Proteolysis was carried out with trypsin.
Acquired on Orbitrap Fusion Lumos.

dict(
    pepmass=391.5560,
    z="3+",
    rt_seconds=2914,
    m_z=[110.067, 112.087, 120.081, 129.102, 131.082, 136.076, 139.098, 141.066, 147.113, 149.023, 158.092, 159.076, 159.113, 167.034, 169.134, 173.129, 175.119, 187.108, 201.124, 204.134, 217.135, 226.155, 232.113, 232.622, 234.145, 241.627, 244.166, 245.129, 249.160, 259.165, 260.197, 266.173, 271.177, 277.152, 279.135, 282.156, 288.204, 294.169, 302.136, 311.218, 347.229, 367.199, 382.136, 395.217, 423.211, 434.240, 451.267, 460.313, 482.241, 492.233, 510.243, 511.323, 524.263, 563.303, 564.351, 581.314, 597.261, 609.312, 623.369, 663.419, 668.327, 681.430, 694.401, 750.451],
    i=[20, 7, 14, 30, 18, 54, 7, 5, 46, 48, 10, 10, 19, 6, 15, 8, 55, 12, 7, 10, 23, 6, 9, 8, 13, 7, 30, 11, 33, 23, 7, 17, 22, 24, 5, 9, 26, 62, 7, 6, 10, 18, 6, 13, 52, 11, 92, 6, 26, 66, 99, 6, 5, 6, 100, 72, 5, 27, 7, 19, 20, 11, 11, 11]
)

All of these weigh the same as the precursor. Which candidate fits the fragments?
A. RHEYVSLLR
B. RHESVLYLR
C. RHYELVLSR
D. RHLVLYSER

Select B (RHESVLYLR). For the b and y ions, the match counts are 5 for A, 10 for B, 2 for C and 2 for D.

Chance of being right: 0.99
Annotation: y1 175.119; y2 288.204; y3 451.267; y4 564.351; y5 663.419; y6 750.451; b2 294.169; b3 423.211; b4 510.243; b5 609.312; y1-NH3 158.092; y2-NH3 271.177; y3-NH3 434.240; b4-H2O 492.233; a2 266.173; a3 395.217; a5 581.314; int(SV-CO) 159.113; int(SV) 187.108; immonium R-NH3 112.087; immonium Y 136.076